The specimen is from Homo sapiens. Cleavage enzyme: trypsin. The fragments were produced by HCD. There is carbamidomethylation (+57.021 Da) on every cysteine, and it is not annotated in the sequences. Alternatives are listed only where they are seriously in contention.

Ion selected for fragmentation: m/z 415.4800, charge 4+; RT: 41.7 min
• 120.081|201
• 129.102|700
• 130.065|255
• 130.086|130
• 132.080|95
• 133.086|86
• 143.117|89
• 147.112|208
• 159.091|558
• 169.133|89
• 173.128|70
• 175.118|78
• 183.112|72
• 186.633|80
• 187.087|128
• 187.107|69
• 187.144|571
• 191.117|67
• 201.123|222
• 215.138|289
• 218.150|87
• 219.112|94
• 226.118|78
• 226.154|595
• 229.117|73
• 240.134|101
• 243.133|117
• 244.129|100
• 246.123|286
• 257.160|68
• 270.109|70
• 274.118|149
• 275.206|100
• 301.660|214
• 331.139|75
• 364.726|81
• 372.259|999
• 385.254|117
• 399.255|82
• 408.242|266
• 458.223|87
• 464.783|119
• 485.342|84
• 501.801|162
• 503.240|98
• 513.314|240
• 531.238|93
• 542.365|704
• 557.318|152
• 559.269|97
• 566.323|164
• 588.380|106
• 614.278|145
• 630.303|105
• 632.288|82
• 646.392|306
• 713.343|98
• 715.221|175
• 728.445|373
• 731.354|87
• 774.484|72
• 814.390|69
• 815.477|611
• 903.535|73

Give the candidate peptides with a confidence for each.
VDKDTATLSWGLPKK [99%]

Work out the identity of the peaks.
129.102: y1-H2O | 130.086: y1-NH3 | 147.112: y1 | 159.091: imm(W) | 173.128: internal-LS-CO | 183.112: internal-LS-H2O | 186.633: y3++ | 187.107: a2 | 187.144: internal-TL-CO | 201.123: internal-LS | 215.138: internal-TL | 226.154: internal-PK | 244.129: internal-DK | 246.123: internal-SW-CO | 274.118: internal-SW | 275.206: y2 | 331.139: internal-SWG | 364.726: y6++ | 372.259: y3 | 408.242: y7++ | 458.223: b4 | 464.783: y8++ | 485.342: y4 | 542.365: y5 | 559.269: b5 | 630.303: b6 | 713.343: b7-H2O | 728.445: y6 | 731.354: b7 | 815.477: y7

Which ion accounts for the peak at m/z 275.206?
mz=275.206; ion=y2; description=the last 2 residues (KK), charge 1+

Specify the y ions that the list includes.
y1, y2, y3, y4, y5, y6, y7 and y8.